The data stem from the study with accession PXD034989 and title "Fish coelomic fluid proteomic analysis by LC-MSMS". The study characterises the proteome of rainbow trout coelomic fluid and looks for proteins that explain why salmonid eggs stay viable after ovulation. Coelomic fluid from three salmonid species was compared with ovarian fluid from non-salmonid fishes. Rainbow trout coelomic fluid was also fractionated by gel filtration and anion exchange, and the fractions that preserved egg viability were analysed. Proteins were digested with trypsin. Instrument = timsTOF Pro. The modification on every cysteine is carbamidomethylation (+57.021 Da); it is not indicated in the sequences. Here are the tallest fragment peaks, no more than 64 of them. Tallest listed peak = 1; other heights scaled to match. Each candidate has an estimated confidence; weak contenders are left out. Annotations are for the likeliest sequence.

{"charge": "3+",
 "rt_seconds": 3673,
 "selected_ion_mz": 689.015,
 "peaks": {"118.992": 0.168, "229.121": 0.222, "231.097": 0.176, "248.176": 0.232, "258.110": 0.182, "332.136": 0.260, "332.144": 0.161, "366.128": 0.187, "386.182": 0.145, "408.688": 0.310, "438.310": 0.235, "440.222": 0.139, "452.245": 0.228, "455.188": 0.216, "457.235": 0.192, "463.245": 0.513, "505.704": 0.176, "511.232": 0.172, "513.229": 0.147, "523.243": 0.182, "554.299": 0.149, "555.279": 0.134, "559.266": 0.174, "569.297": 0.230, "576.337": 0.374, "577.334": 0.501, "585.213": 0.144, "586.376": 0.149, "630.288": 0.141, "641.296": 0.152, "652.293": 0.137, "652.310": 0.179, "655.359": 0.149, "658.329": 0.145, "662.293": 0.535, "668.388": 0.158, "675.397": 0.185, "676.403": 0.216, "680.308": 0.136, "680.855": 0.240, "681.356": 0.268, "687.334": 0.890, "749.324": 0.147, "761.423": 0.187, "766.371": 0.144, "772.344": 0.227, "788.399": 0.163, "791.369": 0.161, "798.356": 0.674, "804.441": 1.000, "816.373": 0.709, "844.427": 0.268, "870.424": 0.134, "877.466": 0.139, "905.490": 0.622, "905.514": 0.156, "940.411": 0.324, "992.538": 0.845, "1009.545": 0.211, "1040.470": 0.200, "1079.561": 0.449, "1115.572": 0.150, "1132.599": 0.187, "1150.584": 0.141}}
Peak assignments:
231.097  b2
258.110  int(QE)
332.144  b3
463.245  y4
559.266  b5
576.337  y5
675.397  y6
680.855  y13-H2O^2
681.356  y13-NH3^2
687.334  b6
798.356  b7-H2O
804.441  y7
816.373  b7
905.490  y8
992.538  y9
1079.561  y10
1132.599  y11-H2O
1150.584  y11
Rank 1: TETLNQEVASSTEVLQTSK
P(correct): 0.99
Elemental formula: C85H145N23O36; Calculated monoisotopic mass: 2064.0223 Da; Share of listed intensity explained: 46%; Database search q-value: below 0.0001; Precursor neutral mass: 2064.023 Da; Stretches of unproven order: T1-E2, L4-N5, Q16-K19